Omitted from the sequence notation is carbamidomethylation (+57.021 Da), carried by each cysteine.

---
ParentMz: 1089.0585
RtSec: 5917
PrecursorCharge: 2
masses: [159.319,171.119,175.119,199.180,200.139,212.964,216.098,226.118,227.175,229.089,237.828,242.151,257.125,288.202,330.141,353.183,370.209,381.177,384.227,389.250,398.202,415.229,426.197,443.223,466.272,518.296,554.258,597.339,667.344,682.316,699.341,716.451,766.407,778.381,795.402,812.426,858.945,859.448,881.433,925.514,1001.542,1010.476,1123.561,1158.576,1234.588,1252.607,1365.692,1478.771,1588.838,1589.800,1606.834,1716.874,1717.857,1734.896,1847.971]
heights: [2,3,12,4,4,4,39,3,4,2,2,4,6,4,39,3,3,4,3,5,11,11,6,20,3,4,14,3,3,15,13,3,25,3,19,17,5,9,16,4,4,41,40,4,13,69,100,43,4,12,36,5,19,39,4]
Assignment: TNNIQQIIEIEDTFETLR
Assignment confidence: 0.99
Modifications: none
Elemental formula: C94H153N25O34
Mass error: +0.6 ppm
Source protein: Transforming growth factor-beta-induced protein ig-h3 (TGFBI, Q15582)
Organism: Homo sapiens
Measured neutral mass: 2176.102 Da
Assigned peaks: {"y11": 1365.692, "y10": 1252.607, "y12": 1478.771, "y8": 1010.476, "y9": 1123.561, "b2": 216.098, "y14": 1734.896, "b3": 330.141, "y13": 1606.834, "y6": 766.407, "b4": 443.223, "y14-NH3": 1717.857, "b7-NH3": 795.402, "b7": 812.426, "y7": 881.433, "b6-NH3": 682.316, "b5-NH3": 554.258, "b6": 699.341, "y10-H2O": 1234.588, "y13-NH3": 1589.800, "y1": 175.119, "a4": 415.229, "y14-H2O^2+ iso1": 859.448, "int(QQ)": 257.125, "b4-NH3": 426.197, "y3": 389.250, "y14-H2O^2+": 858.945, "y14-H2O": 1716.874, "y2": 288.202, "y13-H2O": 1588.838, "int(II-CO)": 199.180, "int(IQ)": 242.151, "int(II)": 227.175, "y4": 518.296, "y15": 1847.971, "b8": 925.514, "int(IQQ)": 370.209}

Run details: The sample is from Homo sapiens. Sample details: material: lung tissue; clinical group: adjacent non-malignant lung tissue; method: nanoLC-MS/MS, Q Exactive Plus, data-dependent, label-free. Fragmentation: HCD.